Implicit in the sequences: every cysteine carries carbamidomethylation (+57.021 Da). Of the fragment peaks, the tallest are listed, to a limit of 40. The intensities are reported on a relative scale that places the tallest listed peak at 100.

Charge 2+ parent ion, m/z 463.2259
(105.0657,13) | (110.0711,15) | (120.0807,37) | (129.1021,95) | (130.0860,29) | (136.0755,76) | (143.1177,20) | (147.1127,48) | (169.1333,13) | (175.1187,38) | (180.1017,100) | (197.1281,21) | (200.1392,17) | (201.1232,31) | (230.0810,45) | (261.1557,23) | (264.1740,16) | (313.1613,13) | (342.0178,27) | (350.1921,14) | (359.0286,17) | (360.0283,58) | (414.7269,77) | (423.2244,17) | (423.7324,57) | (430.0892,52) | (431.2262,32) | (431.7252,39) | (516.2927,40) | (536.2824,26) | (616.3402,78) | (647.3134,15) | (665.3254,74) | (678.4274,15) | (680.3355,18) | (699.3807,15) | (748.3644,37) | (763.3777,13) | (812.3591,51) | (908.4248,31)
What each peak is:
147.1127  y(1)
261.1557  y(2)
536.2824  y(4)
665.3254  y(5)
812.3591  y(6)
129.1021  y(1)-H2O
130.0860  y(1)-NH3
647.3134  y(5)-H2O
748.3644  y(6)-CH4SO
197.1281  b(2)-CH4SO
431.2262  prec-CH4SO^2
120.0807  imm F
Possible sequences:
1. LM[Oxidation]EFQNK | 99%
Elemental formula: C40H64N10O13S
Intensity explained: 34%
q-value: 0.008
Precursor neutral mass: 924.437 Da

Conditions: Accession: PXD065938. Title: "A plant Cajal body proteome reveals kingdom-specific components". Sample species: Nicotiana benthamiana. Sample conditions: material: leaf nuclear fractions and isolated Cajal bodies; extract: fluorescence-activated sorted nuclei and particles, crosslink reversed; method: label-free, Orbitrap Exploris 480, top20 HCD; pooled peak list. Protein cleavage by trypsin. Fragments with a clear isotope pattern were recalculated as singly charged ions.